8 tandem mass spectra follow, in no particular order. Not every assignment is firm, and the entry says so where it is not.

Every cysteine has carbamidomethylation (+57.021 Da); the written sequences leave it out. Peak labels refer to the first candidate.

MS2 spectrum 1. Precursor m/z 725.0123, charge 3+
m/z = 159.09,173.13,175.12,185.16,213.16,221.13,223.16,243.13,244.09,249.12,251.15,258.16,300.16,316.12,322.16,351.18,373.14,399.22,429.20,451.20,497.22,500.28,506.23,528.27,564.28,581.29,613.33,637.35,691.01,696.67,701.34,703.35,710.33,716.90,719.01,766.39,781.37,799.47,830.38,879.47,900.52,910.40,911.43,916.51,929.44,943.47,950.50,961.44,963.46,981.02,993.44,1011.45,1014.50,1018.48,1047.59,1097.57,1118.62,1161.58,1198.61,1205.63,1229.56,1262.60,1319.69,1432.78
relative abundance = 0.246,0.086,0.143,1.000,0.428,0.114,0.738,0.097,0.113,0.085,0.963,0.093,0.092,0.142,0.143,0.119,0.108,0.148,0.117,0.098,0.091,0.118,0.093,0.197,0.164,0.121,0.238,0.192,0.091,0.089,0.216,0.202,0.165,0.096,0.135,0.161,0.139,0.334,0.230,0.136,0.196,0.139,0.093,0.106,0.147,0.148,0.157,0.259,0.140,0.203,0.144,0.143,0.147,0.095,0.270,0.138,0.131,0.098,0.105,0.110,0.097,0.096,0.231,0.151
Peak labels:
175.12 y1 +R
322.16 y2 +M[+15.9949]
451.20 y3 +E
564.28 y4 +L
701.34 y5 +H
351.18 y5++
830.38 y6 +E
943.47 y7 +L
1014.50 y8 +A
1161.58 y9 +F
1262.60 y10 +T
961.44 y16++
251.15 b2 +HL
581.29 b5 +SGW
710.33 b6 +E
781.37 b7 +A
910.40 b8 +E
1011.45 b9 +T
506.23 b9++
1229.56 b11 +FA
258.16 y2-CH4SO
500.28 y4-CH4SO
637.35 y5-CH4SO
766.39 y6-CH4SO
879.47 y7-CH4SO
950.50 y8-CH4SO
1097.57 y9-CH4SO
1198.61 y10-CH4SO
929.44 y16-CH4SO++
993.44 b9-H2O
497.22 b9-H2O++
223.16 a2
703.35 parent-CH4SO+++
719.01 parent-NH3+++
221.13 internal TF-CO
243.13 internal LE
249.12 internal TF
159.09 imm. W
Match: HLSGWEAETFALEHLEM[+15.9949]R at M+1 (confidence 0.99)
Intensity explained: 58%

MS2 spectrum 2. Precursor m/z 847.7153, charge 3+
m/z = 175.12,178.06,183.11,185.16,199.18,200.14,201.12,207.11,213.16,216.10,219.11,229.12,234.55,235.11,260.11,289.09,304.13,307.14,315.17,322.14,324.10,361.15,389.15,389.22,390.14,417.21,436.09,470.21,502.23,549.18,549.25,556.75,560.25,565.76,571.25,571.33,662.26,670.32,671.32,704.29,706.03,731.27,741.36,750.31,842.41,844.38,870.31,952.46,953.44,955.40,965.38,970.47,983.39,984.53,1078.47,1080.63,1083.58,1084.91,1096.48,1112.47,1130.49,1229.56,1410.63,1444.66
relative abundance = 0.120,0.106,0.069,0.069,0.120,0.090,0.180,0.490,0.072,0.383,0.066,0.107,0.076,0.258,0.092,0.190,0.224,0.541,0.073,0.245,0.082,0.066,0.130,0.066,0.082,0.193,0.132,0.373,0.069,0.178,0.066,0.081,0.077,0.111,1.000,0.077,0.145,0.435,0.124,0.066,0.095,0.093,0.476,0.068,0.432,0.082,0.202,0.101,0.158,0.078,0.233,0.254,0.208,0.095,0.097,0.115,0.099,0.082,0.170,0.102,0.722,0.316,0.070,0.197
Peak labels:
307.14 y2 +CK
470.21 y3 +Y
571.25 y4 +T
670.32 y5 +V
741.36 y6 +A
842.41 y7 +T
970.47 y8 +Q
1130.49 y9 +C
565.76 y9++
1229.56 y10 +V
1444.66 y12 +SQ
235.11 b2 +SF
322.14 b3 +S
870.31 b7
983.39 b8 +L
1096.48 b9 +L
1410.63 b12 +SQV
952.46 y8-H2O
953.44 y8-NH3
1112.47 y9-H2O
556.75 y9-H2O++
304.13 b3-H2O
417.21 b4-H2O
965.38 b8-H2O
1078.47 b9-H2O
207.11 a2
955.40 a8
183.11 internal SL-H2O
201.12 internal SL
216.10 internal SQ
229.12 internal DL
260.11 internal VC
289.09 internal CQ
315.17 internal SQV
324.10 internal YC
361.15 internal SLC
389.15 internal CDL
390.14 internal CQT
436.09 internal CCD
502.23 internal CDLL
549.18 internal LCCD
671.32 y5 isotope
Match: SFSLCCDLLSQVCQTAVTYCK at M+1 (confidence 0.99)
Intensity explained: 83%

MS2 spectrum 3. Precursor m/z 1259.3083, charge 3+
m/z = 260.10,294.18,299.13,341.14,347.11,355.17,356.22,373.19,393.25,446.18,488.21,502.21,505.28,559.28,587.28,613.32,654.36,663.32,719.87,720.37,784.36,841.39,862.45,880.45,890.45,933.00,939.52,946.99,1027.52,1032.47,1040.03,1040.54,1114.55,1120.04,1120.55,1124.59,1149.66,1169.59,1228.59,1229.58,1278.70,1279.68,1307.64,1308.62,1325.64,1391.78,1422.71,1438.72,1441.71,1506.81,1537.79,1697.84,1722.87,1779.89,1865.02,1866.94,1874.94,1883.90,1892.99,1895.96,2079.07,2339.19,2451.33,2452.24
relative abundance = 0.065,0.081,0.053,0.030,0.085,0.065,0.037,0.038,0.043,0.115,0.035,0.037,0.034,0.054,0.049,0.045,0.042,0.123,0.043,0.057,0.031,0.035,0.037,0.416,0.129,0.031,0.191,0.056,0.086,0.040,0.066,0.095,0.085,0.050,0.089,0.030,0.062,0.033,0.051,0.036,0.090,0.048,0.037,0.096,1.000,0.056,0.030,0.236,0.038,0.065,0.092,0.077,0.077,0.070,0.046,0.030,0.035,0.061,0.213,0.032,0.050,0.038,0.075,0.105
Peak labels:
294.18 y2 +FK
393.25 y3 +V
654.36 y5 +NF
880.45 y7 +PE
1027.52 y8 +F
1114.55 y9 +S
1228.59 y10 +N
1325.64 y11 +P
663.32 y11++
1438.72 y12 +L
719.87 y12++
1537.79 y13 +V
1697.84 y14 +C
1883.90 y15 +W
356.22 b3 +ELI
613.32 b5 +EQ
939.52 b8 +IGR
1149.66 b10 +PL
1278.70 b11 +E
1391.78 b12 +L
1506.81 b13 +D
1722.87 b15 +TD
1779.89 b16 +G
890.45 b16++
1892.99 b17 +I
946.99 b17++
2079.07 b18 +W
1040.03 b18++
1120.04 b19++ +C
1169.59 b20++ +V
862.45 y7-H2O
1307.64 y11-H2O
1308.62 y11-NH3
260.10 internal CV
299.13 internal PNS
341.14 internal PEN
347.11 internal WC
373.19 internal CVL
446.18 internal WCV
488.21 internal FPEN
587.28 internal PENFV
720.37 y12++ isotope
1040.54 b18++ isotope
1120.55 b19++ isotope
1229.58 y10 isotope
1279.68 b11 isotope
Match: ELIEQIGRPLELDTDGIWCVLPNSFPENFVFK (confidence 0.98)
Intensity explained: 86%

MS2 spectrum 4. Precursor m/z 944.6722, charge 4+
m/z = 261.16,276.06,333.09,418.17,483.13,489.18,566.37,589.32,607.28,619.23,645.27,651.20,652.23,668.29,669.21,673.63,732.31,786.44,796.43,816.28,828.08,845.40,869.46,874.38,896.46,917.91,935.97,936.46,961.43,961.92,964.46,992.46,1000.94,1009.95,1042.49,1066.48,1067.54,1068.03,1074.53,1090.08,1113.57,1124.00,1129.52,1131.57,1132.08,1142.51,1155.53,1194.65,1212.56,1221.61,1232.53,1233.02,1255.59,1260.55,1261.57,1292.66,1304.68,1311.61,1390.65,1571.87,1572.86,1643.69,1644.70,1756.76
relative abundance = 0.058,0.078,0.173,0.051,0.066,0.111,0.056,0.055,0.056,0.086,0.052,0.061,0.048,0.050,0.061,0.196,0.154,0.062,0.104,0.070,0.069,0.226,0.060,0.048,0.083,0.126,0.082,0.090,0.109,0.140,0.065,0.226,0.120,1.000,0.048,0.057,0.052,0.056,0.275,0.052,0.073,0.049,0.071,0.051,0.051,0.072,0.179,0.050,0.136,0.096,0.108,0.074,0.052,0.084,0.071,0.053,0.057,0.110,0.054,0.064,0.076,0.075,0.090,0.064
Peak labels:
796.43 y6
1042.49 y8 +MD
1129.52 y9 +S
1260.55 y10 +M
874.38 y15++
917.91 y16++ +S
961.43 y17++ +S
1009.95 y18++ +P
673.63 y18+++
1066.48 y19++ +I
1124.00 y20++ +D
1232.53 y22++ +GC
619.23 b5
732.31 b6 +L
845.40 b7 +L
992.46 b8 +F
1155.53 b9 +Y
1212.56 b10 +G
1311.61 b11 +V
1643.69 b14 +GCD
1756.76 b15 +I
1000.94 y18-H2O++
961.92 b17-H2O++
964.46 a8
261.16 internal FL
276.06 internal CD
333.09 internal GCD
1233.02 y22++ isotope
1261.57 y10 isotope
1644.70 b14 isotope
Match: SSCHFLLFYGVGCDIPSSGNTSQMSMDHEELLR at M+1 (confidence 0.99)
Intensity explained: 64%

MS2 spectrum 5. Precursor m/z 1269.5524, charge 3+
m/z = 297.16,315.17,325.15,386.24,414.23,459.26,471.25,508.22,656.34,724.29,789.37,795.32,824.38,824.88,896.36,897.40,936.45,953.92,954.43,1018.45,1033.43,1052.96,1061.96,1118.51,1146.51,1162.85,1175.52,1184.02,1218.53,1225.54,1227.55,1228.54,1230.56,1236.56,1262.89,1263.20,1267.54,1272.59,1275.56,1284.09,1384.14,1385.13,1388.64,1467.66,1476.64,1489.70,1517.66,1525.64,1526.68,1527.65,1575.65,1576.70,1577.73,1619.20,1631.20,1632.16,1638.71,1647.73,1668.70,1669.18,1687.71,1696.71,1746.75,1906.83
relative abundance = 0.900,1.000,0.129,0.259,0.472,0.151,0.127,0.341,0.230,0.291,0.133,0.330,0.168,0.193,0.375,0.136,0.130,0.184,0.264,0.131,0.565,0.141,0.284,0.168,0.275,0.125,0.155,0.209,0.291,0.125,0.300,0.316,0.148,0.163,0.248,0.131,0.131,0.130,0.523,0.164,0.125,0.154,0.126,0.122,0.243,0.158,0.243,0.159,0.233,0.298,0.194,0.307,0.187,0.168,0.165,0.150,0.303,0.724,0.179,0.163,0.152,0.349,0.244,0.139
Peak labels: no assignments
Match: no reliable match

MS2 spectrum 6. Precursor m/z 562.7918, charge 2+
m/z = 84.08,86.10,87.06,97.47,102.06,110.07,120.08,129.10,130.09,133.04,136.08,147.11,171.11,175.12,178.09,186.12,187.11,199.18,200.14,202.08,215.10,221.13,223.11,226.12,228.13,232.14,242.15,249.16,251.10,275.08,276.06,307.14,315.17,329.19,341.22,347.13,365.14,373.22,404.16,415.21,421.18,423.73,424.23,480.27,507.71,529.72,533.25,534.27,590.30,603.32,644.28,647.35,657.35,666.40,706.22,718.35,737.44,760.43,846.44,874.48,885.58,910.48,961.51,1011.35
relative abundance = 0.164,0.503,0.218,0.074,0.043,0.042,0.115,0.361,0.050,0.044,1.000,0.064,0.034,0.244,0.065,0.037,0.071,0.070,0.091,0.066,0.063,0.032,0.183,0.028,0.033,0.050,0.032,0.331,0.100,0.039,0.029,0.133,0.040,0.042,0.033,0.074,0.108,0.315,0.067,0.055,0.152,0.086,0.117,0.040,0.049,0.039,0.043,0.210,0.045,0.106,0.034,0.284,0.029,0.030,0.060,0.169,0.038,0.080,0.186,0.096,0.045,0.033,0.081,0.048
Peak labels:
147.11 y1 +K
307.14 y2 +C
421.18 y3 +N
534.27 y4 +L
647.35 y5 +L
760.43 y6 +I
874.48 y7 +N
961.51 y8 +S
251.10 b2 +YS
365.14 b3 +N
129.10 y1-H2O
130.09 y1-NH3
404.16 y3-NH3
347.13 b3-H2O
223.11 a2
200.14 internal NI-CO
202.08 internal SN
228.13 internal NI
275.08 internal NC
315.17 internal SNI
341.22 internal NIL
84.08 imm. K-NH3
86.10 imm. L/I
87.06 imm. N
133.04 imm. C(cam)
136.08 imm. Y
Match: YSNILLNCK (confidence 0.99)
Intensity explained: 59%

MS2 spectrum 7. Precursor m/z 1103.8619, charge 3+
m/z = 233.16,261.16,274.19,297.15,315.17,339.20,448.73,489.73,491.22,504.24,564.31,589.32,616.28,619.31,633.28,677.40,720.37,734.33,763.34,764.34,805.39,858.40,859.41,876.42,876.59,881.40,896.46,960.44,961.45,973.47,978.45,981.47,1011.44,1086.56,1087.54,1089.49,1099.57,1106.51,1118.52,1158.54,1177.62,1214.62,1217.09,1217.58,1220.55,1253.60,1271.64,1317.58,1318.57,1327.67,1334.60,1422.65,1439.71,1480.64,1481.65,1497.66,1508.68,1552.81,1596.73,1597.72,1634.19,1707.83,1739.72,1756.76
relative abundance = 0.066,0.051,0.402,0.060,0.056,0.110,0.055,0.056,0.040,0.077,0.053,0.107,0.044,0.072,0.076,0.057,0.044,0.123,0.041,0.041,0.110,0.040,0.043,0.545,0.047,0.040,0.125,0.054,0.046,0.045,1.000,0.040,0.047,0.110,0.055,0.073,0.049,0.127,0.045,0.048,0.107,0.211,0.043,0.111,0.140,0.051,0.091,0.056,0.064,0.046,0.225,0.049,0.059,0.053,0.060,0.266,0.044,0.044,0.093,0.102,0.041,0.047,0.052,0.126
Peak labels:
274.19 y2 +VR
504.24 y4 +DD
633.28 y5 +E
734.33 y6 +T
881.40 y7 +F
978.45 y8 +P
489.73 y8++
1106.51 y9 +Q
1220.55 y10 +N
1334.60 y11 +N
1497.66 y12 +Y
1596.73 y13 +V
1756.76 y14 +C
1217.09 y21++
261.16 b2 +IF
491.22 b4 +DD
619.31 b5 +K
805.39 b6 +W
876.42 b7 +A
973.47 b8 +P
1086.56 b9 +L
1214.62 b10 +Q
1271.64 b11 +G
1439.71 b13 +PA
720.37 b13++
1552.81 b14 +L
960.44 y8-H2O
1089.49 y9-NH3
1317.58 y11-NH3
1480.64 y12-NH3
1739.72 y14-NH3
858.40 b7-H2O
859.41 b7-NH3
233.16 a2
339.20 internal PLQ
564.31 internal PLQGPA
961.45 y8-H2O isotope
1087.54 b9 isotope
1217.58 y21++ isotope
1318.57 y11-NH3 isotope
1481.65 y12-NH3 isotope
1597.72 y13 isotope
Match: IFDDKWAPLQGPALCVYNNQPFTEDDVR at M+1 (confidence 0.99)
Intensity explained: 81%

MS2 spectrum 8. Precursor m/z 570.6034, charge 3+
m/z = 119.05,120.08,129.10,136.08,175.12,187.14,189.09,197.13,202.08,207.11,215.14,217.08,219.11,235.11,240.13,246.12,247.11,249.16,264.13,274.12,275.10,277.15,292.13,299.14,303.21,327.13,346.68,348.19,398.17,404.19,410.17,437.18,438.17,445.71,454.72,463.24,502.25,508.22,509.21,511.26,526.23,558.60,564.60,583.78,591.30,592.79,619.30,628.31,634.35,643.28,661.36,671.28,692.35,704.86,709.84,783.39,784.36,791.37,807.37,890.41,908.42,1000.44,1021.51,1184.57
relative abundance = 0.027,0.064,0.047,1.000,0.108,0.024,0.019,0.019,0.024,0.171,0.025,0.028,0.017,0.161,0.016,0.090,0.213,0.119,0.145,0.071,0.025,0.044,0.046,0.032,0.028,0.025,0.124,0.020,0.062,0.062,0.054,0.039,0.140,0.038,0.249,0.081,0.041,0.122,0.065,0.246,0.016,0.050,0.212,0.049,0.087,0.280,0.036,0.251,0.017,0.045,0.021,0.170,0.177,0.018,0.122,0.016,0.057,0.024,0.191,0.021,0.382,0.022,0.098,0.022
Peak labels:
175.12 y1 +R
303.21 y2 +K
463.24 y3 +C
591.30 y4 +Q
692.35 y5 +T
346.68 y5++
807.37 y6 +D
404.19 y6++
908.42 y7 +T
454.72 y7++
1021.51 y8 +L
511.26 y8++
1184.57 y9 +Y
592.79 y9++
628.31 y10++ +A
709.84 y11++ +Y
791.37 y12++ +Y
292.13 b2 +QY
526.23 b4 +YA
890.41 y7-H2O
445.71 y7-H2O++
502.25 y8-H2O++
583.78 y9-H2O++
619.30 y10-H2O++
274.12 b2-H2O
275.10 b2-NH3
437.18 b3-H2O
438.17 b3-NH3
508.22 b4-H2O
509.21 b4-NH3
671.28 b5-H2O
784.36 b6-H2O
1000.44 b8-H2O
264.13 a2
564.60 parent-H2O+++
187.14 internal LT-CO
189.09 internal TD-CO
197.13 internal LT-H2O
207.11 internal YA-CO
215.14 internal LT
217.08 internal TD
235.11 internal YA
249.16 internal YL-CO
277.15 internal YL
299.14 internal YY-CO
327.13 internal YY
348.19 internal AYL
398.17 internal YYA
136.08 imm. Y
Match: QYYAYLTDTQCKR (confidence 0.99)
Intensity explained: 89%

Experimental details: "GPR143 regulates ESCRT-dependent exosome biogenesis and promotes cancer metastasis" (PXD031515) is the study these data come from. Sampled organism(s): Homo sapiens. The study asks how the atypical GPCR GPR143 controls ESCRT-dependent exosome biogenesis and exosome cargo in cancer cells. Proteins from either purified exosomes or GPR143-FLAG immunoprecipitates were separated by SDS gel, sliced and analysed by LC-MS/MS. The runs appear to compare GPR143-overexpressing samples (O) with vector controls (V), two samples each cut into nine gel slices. The experiment used Q Exactive as its mass spectrometer.